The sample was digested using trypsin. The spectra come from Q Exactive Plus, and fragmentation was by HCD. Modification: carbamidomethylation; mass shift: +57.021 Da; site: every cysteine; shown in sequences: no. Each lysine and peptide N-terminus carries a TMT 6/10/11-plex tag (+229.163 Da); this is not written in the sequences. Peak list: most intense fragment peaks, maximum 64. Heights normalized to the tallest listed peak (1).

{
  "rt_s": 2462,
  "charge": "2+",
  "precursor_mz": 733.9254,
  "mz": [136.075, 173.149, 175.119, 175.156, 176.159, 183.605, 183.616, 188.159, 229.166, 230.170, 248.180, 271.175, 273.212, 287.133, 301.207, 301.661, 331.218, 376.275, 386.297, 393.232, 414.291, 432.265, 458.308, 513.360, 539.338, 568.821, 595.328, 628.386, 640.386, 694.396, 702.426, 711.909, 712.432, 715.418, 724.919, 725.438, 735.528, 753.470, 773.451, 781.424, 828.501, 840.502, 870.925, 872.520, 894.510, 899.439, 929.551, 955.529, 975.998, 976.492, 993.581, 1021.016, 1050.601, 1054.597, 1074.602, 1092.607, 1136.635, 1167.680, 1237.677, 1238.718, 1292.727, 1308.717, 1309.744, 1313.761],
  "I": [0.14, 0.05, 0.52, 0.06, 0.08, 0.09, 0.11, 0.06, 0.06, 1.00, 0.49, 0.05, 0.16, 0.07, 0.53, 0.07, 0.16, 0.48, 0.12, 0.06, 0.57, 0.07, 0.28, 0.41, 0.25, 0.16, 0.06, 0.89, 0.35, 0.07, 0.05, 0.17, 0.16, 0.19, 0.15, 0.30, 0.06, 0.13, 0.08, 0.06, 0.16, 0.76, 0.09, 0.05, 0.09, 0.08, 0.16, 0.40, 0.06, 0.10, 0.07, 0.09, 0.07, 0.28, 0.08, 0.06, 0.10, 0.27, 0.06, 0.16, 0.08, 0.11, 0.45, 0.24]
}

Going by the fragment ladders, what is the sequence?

The precursor sits at m/z 733.9254 with charge 2+, so the neutral mass is 1465.836 Da.

y series (read from the C-terminus; start 19.018, water plus a proton):
y1 175.119: +156.101 = R
y(n) 773.451: +598.332 = unidentified residues
y(n) 872.520: +99.069 = V
y(n) 1136.635: +264.115 = tentatively T + Y, order unknown
From the last y ion to the whole peptide (MH+): 330.21 = T with the terminal +229.16

b series, read from the N-terminus, starting from a proton (1.007):
b1 331.218: +330.211 = T with the terminal +229.16
b2 432.265: +101.047 = T
b3 595.328: +163.063 = Y
b4 694.396: +99.068 = V
b5 781.424: +87.028 = S
b6 894.510: +113.086 = L/I
b7 993.581: +99.071 = V
b8 1050.601: +57.020 = G
b10 1292.727: +242.126 = tentatively E + L/I, order unknown
Step from the last b ion to MH+ less water: 156.11 = R

These singly charged ions give only part of the sequence: TTYVSLVG[gap 242.126]R. L is written for L/I.

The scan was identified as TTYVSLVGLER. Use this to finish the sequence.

The gap of 242.126 is LE, calculated 242.127.
Peptide mass: 1465.834 Da (calculated).

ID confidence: very strong
Fragment annotation: y1 (175.12), y7 (773.45), y8 (872.52), y10 (1136.64), y10^2+ (568.82), b1 (331.22), b2 (432.27), b3 (595.33), b4 (694.40), b5 (781.42), b6 (894.51), b7 (993.58), b8 (1050.60), b10 (1292.73), y2-17 (287.13), precursor-18^2+ (724.92), immonium Y (136.08), intact tag (230.17)